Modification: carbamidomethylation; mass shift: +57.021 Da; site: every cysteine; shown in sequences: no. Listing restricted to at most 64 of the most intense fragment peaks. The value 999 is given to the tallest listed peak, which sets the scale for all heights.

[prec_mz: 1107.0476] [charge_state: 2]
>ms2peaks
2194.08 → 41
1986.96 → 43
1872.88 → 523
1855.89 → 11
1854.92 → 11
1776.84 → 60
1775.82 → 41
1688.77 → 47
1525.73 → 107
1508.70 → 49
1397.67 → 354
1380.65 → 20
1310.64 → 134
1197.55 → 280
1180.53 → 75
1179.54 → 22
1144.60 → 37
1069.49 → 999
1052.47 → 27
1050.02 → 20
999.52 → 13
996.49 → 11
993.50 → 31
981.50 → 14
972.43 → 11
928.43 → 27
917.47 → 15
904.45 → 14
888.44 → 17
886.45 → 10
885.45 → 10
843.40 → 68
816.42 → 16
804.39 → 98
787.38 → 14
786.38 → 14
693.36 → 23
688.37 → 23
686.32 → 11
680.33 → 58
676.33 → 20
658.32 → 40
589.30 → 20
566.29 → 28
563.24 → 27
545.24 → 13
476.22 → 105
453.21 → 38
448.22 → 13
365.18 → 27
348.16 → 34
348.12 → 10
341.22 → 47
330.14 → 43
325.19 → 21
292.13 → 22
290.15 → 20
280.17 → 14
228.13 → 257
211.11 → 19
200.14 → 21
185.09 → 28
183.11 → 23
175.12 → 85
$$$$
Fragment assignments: 175.12 [y1 +R]; 290.15 [y2 +D]; 453.21 [y3 +Y]; 566.29 [y4 +L]; 680.33 [y5 +N]; 843.40 [y6 +Y]; 1069.49 [y8 +PE]; 1197.55 [y9 +Q]; 1310.64 [y10 +L]; 1397.67 [y11 +S]; 1525.73 [y12 +Q]; 1688.77 [y13 +Y]; 1775.82 [y14 +S]; 1872.88 [y15 +P]; 228.13 [b2 +LN]; 341.22 [b3 +L]; 688.37 [b6 +PSY]; 816.42 [b7 +Q]; 1144.60 [b10 +SLQ]; 1052.47 [y8-NH3]; 1179.54 [y9-H2O]; 1180.53 [y9-NH3]; 1380.65 [y11-NH3]; 1508.70 [y12-NH3]; 928.43 [y15-NH3^2]; 211.11 [b2-NH3]; 885.45 [b8-H2O]; 999.52 [b9-NH3]; 200.14 [a2]; 185.09 [int. PS]; 292.13 [int. YQ]; 325.19 [int. NLP]; 330.14 [int. PSY-H2O]; 348.16 [int. PSY]; 476.22 [int. PSYQ]; 563.24 [int. PSYQS]; 676.33 [int. PSYQSL]
Best hit: LNLPSYQSLQPEYNLYDR
Reliability: 99%
Other possibilities: n/a
Chemical formula: C100H149N25O32
Monoisotopic mass: 2212.0800 Da
Mass error: +0.3 ppm
Matched intensity: 86%
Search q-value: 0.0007
Observed mass: 2212.081 Da
Residues whose order the peaks leave open: L1-N2, P11-E12

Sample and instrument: The sample under study is from Pseudomonas aeruginosa BWHPSA046. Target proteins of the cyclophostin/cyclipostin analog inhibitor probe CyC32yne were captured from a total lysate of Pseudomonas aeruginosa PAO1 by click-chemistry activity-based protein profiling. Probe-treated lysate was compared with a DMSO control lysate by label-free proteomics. Proteolysis was carried out with trypsin. The instrument was Q Exactive Plus. These are deconvoluted peaks, so an ion of higher charge, the precursor included, can appear at its 1+ m/z.